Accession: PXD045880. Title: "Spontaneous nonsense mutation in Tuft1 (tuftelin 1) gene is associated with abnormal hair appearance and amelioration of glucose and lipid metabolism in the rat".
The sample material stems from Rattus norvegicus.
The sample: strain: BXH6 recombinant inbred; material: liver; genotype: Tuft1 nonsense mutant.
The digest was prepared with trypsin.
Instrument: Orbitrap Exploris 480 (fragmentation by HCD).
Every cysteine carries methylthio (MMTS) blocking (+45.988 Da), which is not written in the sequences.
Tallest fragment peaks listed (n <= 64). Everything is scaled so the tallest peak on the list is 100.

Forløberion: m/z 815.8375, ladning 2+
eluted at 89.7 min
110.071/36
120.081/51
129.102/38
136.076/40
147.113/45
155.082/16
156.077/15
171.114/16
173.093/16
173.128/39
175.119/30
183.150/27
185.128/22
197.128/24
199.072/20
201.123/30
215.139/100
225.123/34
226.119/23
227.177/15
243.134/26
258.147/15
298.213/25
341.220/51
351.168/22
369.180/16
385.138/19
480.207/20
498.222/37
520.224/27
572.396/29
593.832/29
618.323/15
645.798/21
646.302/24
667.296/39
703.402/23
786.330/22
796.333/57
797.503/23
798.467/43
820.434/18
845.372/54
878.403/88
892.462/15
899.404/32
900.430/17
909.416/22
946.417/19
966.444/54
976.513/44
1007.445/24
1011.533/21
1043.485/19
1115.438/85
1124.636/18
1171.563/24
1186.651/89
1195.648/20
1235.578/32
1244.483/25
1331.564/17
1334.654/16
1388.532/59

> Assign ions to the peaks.
147.11: y1 +K
520.22: y4 +DEE
667.30: y5 +F
796.33: y6 +E
909.42: y7 +I
966.44: y8 +G
1115.44: y9 +C
1244.48: y10 +E
1388.53: y12 +GS
243.13: b2 +EL
129.10: y1-H2O
258.15: y2-H2O
225.12: b2-H2O
369.18: b4-H2O
498.22: b5-H2O
215.14: a2
120.08: F immonium

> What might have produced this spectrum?
1. ELGSECGIEFDEEK [0.99]

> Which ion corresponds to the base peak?
Ion a2 is the peak at m/z 215.139: the first 2 residues (EL), charge 1+, minus CO.

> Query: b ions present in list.
b2.

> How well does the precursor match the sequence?
The calculated value is m/z 815.8342, and the resulting error is +4.0 ppm.

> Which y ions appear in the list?
y1, y4, y5, y6, y7, y8, y9, y10 and y12.